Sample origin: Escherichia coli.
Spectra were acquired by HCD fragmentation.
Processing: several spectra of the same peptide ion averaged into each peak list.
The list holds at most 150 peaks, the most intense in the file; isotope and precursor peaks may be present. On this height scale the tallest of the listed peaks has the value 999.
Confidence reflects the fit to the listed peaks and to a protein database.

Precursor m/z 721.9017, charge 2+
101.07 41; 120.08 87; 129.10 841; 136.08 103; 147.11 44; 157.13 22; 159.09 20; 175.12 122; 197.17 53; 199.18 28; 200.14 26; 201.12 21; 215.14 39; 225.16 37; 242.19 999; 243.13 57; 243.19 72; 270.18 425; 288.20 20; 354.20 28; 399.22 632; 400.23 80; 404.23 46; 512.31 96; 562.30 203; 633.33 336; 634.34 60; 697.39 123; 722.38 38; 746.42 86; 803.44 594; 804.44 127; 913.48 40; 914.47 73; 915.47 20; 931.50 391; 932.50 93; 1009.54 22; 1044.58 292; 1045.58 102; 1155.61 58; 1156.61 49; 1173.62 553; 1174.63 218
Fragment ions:
175.12 → y1
404.23 → y4
562.30 → y6
633.33 → y7
746.42 → y8
803.44 → y9
931.50 → y10
1044.58 → y11
1173.62 → y12
270.18 → b2
399.22 → b3
512.31 → b4
697.39 → b6
913.48 → y10-18
914.47 → y10-17
1155.61 → y12-18
129.10 → a1
242.19 → a2
215.14 → int(IE-28)
243.13 → int(IE)
101.07 → immonium Q
243.19 → a2 M+1
400.23 → b3 M+1
634.34 → y7 M+1
804.44 → y9 M+1
915.47 → y10-17 M+1
932.50 → y10 M+1
1045.58 → y11 M+1
1156.61 → y12-18 M+1
1174.63 → y12 M+1
Assignment: [Carbamidomethyl]-VIELQGIAGTSAAR [near certain, 99%]
Chemical formula: C61H107N19O21
Matched intensity: 93%
Bond coverage: 9 of 13
Protein: Ribose import binding protein RbsB (rbsB, P02925)
Organism: Escherichia coli
Order not fixed by the main ion series: V1-I2, G9-T10, S11-A13